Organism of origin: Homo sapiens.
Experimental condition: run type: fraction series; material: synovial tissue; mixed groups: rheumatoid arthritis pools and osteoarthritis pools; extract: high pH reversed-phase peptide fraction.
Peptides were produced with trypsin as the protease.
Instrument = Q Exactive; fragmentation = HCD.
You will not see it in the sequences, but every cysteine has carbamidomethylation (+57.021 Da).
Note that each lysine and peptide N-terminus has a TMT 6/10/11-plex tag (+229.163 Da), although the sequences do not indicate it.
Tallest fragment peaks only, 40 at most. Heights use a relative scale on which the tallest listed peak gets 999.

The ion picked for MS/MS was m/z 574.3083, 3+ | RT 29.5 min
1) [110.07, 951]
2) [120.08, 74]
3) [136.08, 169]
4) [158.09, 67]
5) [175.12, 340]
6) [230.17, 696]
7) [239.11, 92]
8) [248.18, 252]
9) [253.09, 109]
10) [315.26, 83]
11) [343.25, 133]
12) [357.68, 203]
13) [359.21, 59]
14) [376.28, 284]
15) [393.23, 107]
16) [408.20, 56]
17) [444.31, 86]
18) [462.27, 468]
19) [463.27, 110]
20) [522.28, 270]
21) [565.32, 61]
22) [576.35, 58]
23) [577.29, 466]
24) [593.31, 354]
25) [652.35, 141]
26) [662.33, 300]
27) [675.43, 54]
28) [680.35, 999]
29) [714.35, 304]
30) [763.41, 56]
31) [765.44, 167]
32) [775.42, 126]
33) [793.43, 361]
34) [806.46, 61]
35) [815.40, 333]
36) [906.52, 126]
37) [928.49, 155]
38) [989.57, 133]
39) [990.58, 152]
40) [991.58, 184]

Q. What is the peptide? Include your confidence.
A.
1. YEASILTHDSSIR - secure

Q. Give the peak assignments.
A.
110.07,imm H
136.08,imm Y
158.09,y1-NH3
175.12,y1
230.17,cleaved tag
239.11,internal TH
253.09,internal HD
357.68,y6++
393.23,b1
408.20,y7++
462.27,y4
522.28,b2
565.32,a3
577.29,y5
593.31,b3
652.35,a4
662.33,b4-H2O
680.35,b4
714.35,y6
765.44,a5
775.42,b5-H2O
793.43,b5
815.40,y7
906.52,b6
928.49,y8

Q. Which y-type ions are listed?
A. y1, y4, y5, y6, y7 and y8.

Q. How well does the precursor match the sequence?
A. Error +2.1 ppm vs. calculated m/z 574.3071.